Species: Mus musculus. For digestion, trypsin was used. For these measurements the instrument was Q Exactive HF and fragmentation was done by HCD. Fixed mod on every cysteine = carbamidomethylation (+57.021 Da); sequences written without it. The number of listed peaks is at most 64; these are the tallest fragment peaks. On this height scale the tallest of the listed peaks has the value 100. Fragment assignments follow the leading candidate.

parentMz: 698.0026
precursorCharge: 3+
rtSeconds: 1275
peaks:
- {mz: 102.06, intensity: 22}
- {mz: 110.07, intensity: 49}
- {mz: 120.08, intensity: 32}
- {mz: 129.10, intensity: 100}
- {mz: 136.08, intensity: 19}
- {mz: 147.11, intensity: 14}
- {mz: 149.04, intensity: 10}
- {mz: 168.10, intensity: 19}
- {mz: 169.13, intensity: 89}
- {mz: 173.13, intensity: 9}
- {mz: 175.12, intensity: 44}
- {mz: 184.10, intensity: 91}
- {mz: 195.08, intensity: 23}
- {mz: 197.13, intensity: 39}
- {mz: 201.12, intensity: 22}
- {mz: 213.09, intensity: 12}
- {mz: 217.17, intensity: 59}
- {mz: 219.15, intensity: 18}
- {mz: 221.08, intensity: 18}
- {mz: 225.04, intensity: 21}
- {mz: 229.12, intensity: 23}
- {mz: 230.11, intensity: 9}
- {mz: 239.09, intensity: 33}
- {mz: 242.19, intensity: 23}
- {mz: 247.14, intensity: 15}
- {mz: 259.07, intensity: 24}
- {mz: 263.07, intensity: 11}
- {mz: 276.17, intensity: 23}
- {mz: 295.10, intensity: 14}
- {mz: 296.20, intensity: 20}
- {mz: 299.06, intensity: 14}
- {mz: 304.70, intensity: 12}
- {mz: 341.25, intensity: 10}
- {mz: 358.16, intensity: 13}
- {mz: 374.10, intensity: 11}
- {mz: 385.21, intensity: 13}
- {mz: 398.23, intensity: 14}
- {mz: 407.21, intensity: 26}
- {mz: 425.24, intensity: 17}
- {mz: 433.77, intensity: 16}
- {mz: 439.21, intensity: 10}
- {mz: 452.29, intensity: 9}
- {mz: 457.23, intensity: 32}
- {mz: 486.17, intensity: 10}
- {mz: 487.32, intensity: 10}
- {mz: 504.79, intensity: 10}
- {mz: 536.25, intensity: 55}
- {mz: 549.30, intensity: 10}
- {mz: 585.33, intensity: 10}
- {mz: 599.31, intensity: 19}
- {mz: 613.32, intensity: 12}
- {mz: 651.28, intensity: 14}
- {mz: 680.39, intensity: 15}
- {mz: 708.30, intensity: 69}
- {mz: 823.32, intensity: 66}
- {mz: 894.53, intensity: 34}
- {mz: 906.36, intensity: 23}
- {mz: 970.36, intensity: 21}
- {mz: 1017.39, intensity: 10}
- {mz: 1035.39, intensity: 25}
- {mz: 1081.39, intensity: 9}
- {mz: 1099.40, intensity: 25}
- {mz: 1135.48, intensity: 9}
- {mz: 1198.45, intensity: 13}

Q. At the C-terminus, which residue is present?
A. R = arginine.

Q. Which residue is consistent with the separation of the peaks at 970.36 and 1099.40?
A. Subtraction gives 129.04, which matches the residue mass of glutamate (E) (129.04).

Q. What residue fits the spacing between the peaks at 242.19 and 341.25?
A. Gap: 99.06 | Match: valine (V) | Residue mass: 99.07

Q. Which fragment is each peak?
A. 708.30 (y6); 823.32 (y7); 536.25 (y4); 175.12 (y1); 894.53 (b7); 457.23 (VEK(+100.02) internal); 407.21 (y3); 1099.40 (y9); 276.17 (y2); 906.36 (y8-CH4SO); 242.19 (b2); 102.06 (imm. E); 970.36 (y8); 296.20 (PVV internal); 425.24 (K(+100.02)PV internal); 680.39 (b5-H2O); 398.23 (b6(2+)); 651.28 (y5); 585.33 (KVEK(+100.02) internal); 341.25 (b3); 439.21 (VEK(+100.02)-H2O internal); 1081.39 (y9-H2O); 452.29 (b4-H2O)

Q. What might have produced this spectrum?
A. IKVEK(+100.02)PVVEM(+15.99)DGDEMTR - almost certain